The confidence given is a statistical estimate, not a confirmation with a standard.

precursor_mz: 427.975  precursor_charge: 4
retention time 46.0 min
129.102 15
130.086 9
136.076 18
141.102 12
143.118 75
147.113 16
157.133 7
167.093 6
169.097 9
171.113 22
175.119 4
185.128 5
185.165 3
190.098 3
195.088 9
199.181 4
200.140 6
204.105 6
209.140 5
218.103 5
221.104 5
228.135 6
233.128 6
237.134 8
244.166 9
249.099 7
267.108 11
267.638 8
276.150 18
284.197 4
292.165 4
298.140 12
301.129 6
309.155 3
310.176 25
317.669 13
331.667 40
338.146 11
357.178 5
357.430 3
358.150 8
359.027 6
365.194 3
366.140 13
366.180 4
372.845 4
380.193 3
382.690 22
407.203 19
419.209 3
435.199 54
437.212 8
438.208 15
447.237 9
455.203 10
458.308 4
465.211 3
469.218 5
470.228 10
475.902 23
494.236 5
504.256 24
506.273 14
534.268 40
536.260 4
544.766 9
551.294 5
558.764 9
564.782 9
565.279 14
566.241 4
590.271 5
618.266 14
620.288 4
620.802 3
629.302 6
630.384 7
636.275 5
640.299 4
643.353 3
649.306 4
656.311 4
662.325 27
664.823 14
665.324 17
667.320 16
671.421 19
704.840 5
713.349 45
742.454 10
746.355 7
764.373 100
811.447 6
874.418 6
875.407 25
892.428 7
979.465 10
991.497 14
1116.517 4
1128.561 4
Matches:
1. LGIPAEHVQPYGHYK (99%)
Modified residues: none
Bonds covered: 13 of 14
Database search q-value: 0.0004
Order not fixed by the main ion series: L1-G2
Annotated peaks: 129.10 -> y1-H2O | 130.09 -> y1-NH3 | 136.08 -> imm(Y) | 141.10 -> PA-CO internal | 143.12 -> a2 | 147.11 -> y1 | 167.09 -> GH-CO internal | 169.10 -> PA internal | 171.11 -> b2 | 195.09 -> GH internal | 200.14 -> VQ-CO internal | 209.14 -> HV-CO internal | 228.14 -> VQ internal | 237.13 -> HV internal | 249.10 -> EH-H2O internal | 267.11 -> EH internal | 284.20 -> b3 | 292.17 -> y2-H2O | 298.14 -> PAE internal | 301.13 -> HY internal | 310.18 -> y2 | 338.15 -> AEH internal | 357.18 -> y12++++ | 357.43 -> y12++++ M+1 | 358.15 -> YGH internal | 365.19 -> HVQ internal | 366.18 -> EHV internal | 382.69 -> y6++ | 435.20 -> PAEH internal | 437.21 -> AEHV internal | 438.21 -> y7-NH3++ | 447.24 -> y3 | 455.20 -> PYGH internal | 475.90 -> y12+++ | 494.24 -> EHVQ internal | 504.26 -> y4 | 534.27 -> PAEHV internal | 564.78 -> y9++ | 618.27 -> PYGHY internal | 629.30 -> y10++ | 656.31 -> y11-NH3++ | 662.33 -> PAEHVQ internal | 664.82 -> y11++ | 665.32 -> y11++ M+1 | 667.32 -> y5 | 704.84 -> y12-NH3++ | 713.35 -> y12++ | 764.37 -> y6 | 875.41 -> y7-NH3 | 892.43 -> y7 | 991.50 -> y8 | 1128.56 -> y9

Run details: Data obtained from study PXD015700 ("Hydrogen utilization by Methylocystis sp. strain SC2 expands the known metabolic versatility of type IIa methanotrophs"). The sample was taken from Methylocystis hydrogenophila. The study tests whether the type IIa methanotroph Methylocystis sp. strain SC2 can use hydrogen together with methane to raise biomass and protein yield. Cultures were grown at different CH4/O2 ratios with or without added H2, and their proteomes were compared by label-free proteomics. Sample details: strain: SC2; material: cells. The protease here was trypsin. Instrument = Q Exactive.